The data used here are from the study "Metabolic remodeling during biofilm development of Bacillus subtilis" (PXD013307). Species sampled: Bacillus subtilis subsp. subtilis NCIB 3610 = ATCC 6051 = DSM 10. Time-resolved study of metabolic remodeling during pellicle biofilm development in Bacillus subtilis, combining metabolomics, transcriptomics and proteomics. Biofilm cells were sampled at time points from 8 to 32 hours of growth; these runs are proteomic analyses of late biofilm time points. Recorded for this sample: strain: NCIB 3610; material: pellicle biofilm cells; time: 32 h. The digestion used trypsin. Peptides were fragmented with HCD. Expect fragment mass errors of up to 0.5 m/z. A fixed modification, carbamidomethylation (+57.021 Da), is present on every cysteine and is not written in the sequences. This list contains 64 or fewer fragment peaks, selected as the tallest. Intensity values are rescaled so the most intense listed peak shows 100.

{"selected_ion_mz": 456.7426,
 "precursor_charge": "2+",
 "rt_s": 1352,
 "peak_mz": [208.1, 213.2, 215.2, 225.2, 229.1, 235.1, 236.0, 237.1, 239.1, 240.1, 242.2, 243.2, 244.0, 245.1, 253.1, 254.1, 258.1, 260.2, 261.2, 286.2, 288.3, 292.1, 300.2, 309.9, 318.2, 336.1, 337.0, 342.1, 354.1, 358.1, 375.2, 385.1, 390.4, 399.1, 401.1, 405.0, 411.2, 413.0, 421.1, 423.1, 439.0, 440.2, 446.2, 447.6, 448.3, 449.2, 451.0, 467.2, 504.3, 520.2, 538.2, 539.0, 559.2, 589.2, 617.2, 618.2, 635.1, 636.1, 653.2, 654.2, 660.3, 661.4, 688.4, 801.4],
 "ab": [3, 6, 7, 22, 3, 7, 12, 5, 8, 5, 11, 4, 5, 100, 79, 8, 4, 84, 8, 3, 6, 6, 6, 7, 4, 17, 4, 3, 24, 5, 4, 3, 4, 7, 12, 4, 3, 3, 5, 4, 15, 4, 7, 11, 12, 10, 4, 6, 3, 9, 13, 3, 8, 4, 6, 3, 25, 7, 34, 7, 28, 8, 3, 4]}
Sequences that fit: {"DHTLADIK": "confident"}
PTMs: none
Backbone bonds with an ion: 5 of 7
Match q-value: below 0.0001
Protein match: Glycerophosphodiester phosphodiesterase (glpQ, P37965)
Residues: 101-108
Organism: Bacillus subtilis
Stretches of unproven order: D1-H2, I7-K8
Labelled peaks:
| m/z | ion |
|---|---|
| 225.2 | a2 |
| 235.1 | b2-H2O |
| 242.2 | y2-H2O |
| 253.1 | b2 |
| 260.2 | y2 |
| 336.1 | b3-H2O |
| 354.1 | b3 |
| 375.2 | y3 |
| 446.2 | y4 |
| 447.6 | precursor-H2O²⁺ |
| 467.2 | b4 |
| 520.2 | b5-H2O |
| 538.2 | b5 |
| 539.0 | b5 13C |
| 559.2 | y5 |
| 635.1 | b6-H2O |
| 636.1 | b6-H2O 13C |
| 653.2 | b6 |
| 654.2 | b6 13C |
| 660.3 | y6 |
| 661.4 | y6 13C |